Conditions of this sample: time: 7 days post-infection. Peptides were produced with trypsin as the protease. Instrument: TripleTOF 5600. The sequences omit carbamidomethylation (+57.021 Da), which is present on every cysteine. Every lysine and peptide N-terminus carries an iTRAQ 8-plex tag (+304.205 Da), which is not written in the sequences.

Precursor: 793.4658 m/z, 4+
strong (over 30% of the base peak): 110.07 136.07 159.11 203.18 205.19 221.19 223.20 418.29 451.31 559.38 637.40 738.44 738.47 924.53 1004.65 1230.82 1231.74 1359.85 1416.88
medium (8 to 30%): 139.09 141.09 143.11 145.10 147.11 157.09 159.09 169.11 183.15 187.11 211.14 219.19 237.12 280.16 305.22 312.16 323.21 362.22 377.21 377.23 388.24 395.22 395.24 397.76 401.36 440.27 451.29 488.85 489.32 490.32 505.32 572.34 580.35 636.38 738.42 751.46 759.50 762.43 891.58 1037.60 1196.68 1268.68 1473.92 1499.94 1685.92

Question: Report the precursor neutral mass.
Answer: Mass (neutral) 3169.834 Da, computed as (m/z − 1.00728) × 4.

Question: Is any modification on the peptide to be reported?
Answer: No modification to report.

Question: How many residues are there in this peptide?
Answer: It contains 21 residues.

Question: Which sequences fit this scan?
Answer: GKPLILEGTYTGTPPISVTWK
Conf.: almost certain

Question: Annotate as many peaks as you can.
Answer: imm Y 136.07, imm W 159.09, b2++ 397.76, y1 451.31, b5++ 559.38, y2 637.40, y3 738.44, b3 891.58, y5 924.53, b4 1004.65, y6 1037.60, b6 1230.82, y8 1231.74, b7 1359.85, b8 1416.88, b9-H2O 1499.94